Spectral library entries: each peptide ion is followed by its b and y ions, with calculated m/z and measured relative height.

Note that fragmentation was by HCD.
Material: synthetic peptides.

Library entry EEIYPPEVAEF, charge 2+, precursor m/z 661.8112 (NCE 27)
166.09 77.0 [y1]
259.09 34.0 [b2]
295.13 17.0 [y2]
366.17 6.0 [y3]
372.18 40.0 [b3]
465.23 6.0 [y4]
535.24 10.0 [b4]
632.29 7.0 [b5]
691.33 11.0 [y6]
788.38 100.0 [y7]
858.39 54.0 [b7]
951.45 6.0 [y8]
957.46 32.0 [b8]
1028.49 23.0 [b9]
1157.54 11.0 [b10]

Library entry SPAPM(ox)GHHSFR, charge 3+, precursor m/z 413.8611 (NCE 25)
175.12 3.0 [y1]
185.09 19.0 [b2]
256.13 10.0 [b3]
273.64 6.0 [y4++]
370.68 2.0 [y6++]
409.22 7.0 [y3]
444.20 5.0 [y7++]
492.73 100.0 [y8++]
528.25 57.0 [y9++]
546.28 6.0 [y4]
576.77 9.0 [y10++]
683.34 2.0 [y5]
740.36 5.0 [y6]
887.39 1.0 [y7]

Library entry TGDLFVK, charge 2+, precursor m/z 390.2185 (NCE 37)
147.11 100.0 [y1]
159.08 46.0 [b2]
246.18 93.0 [y2]
274.10 52.0 [b3]
393.25 48.0 [y3]
506.33 30.0 [y4]
621.36 10.0 [y5]
678.38 29.0 [y6]

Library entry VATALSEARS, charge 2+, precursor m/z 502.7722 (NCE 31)
171.11 56.0 [b2]
262.15 3.0 [y2]
272.16 22.0 [b3]
331.68 7.0 [y6++]
333.19 25.0 [y3]
343.20 8.0 [b4]
417.72 4.0 [y8++]
456.28 2.0 [b5]
462.23 20.0 [y4]
549.26 100.0 [y5]
662.35 76.0 [y6]
733.38 42.0 [y7]
834.43 59.0 [y8]
905.47 18.0 [y9]

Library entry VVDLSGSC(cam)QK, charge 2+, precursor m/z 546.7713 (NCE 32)
147.11 11.0 [y1]
199.14 34.0 [b2]
275.17 6.0 [y2]
314.17 41.0 [b3]
390.19 1.0 [y7++]
435.20 9.0 [y3]
514.29 2.0 [b5]
522.23 7.0 [y4]
579.26 34.0 [y5]
666.29 60.0 [y6]
779.37 26.0 [y7]
894.40 100.0 [y8]
993.47 12.0 [y9]

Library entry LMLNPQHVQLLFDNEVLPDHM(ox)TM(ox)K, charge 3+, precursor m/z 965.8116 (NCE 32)
147.11 5.0 [y1]
245.13 65.0 [b2]
294.15 4.0 [y2]
340.15 4.0 [y5++]
358.22 12.0 [b3]
395.20 4.0 [y3]
446.19 23.0 [y7++]
472.26 14.0 [b4]
502.73 18.0 [y8++]
531.28 19.0 [b9++]
542.23 6.0 [y4]
587.82 24.0 [b10++]
644.37 6.0 [b11++]
679.29 26.0 [y5]
697.37 4.0 [b6]
775.41 13.0 [b13++]
832.43 8.0 [b14++]
834.43 13.0 [b7]
891.37 100.0 [y7]
896.96 25.0 [b15++]
933.50 22.0 [b8]
946.49 3.0 [b16++]
1004.45 38.0 [y8]
1061.56 29.0 [b9]
1100.03 5.0 [y18++]
1103.52 19.0 [y9]
1174.64 31.0 [b10]
1177.60 4.0 [b20++]
1212.59 7.0 [y20++]
1232.56 3.0 [y10]
1269.61 4.0 [y21++]
1287.72 33.0 [b11]
1346.61 5.0 [y11]
1434.79 7.0 [b12]
1549.82 8.0 [b13]
1608.70 5.0 [y13]

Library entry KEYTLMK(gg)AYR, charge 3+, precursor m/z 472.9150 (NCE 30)
175.12 19.0 [y1]
258.14 8.0 [b2]
326.18 12.0 [y4++]
338.18 35.0 [y2]
391.70 18.0 [y5++]
409.22 100.0 [y3]
421.21 8.0 [b3]
522.26 19.0 [b4]
580.30 1.0 [y8++]
621.81 2.0 [b9++]
635.34 41.0 [b5]
651.36 72.0 [y4]
766.38 16.0 [b6]
782.40 37.0 [y5]
895.48 5.0 [y6]
996.53 4.0 [y7]

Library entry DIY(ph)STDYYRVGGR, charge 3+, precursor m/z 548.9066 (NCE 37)
175.12 17.0 [y1]
229.12 11.0 [b2]
232.14 3.0 [y2]
272.67 3.0 [y5++]
289.16 17.0 [y3]
354.20 11.0 [y6++]
388.23 21.0 [y4]
435.73 100.0 [y7++]
472.15 4.0 [b3]
493.25 24.0 [y8++]
543.77 27.0 [y9++]
587.29 78.0 [y10++]
707.39 2.0 [y6]
708.80 73.0 [y11++]

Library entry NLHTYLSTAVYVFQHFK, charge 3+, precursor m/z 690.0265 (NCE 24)
147.11 14.3 [y1]
294.18 28.6 [y2]
365.19 28.6 [b3]
431.24 14.3 [y3]
484.75 57.1 [y7++]
501.26 28.6 [b9++]
534.29 28.6 [y8++]
550.79 42.8 [b10++]
559.30 14.3 [y4]
632.32 28.6 [b11++]
681.86 28.6 [b12++]
706.37 100.0 [y5]
805.44 71.4 [y6]
852.44 42.8 [y14++]
920.97 42.8 [y15++]
968.50 100.0 [y7]
1001.51 42.8 [b9]
1067.57 28.6 [y8]
1100.57 42.8 [b10]

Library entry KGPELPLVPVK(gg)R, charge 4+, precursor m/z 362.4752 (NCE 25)
175.12 6.0 [y1]
186.12 2.0 [b2]
205.13 2.0 [y4+++]
206.61 2.0 [b4++]
238.15 2.0 [y5+++]
283.18 2.0 [b3]
307.19 80.0 [y4++]
308.20 14.0 [y7+++]
311.68 6.0 [b6++]
356.73 11.0 [y5++]
412.22 65.0 [b4]
417.26 18.0 [y2]
461.80 12.0 [y7++]
466.28 1.0 [b9++]
516.33 16.0 [y3]
525.30 51.0 [b5]
613.38 100.0 [y4]
622.36 3.0 [b6]
712.45 25.0 [y5]
735.44 36.0 [b7]
825.53 9.0 [y6]
834.51 2.0 [b8]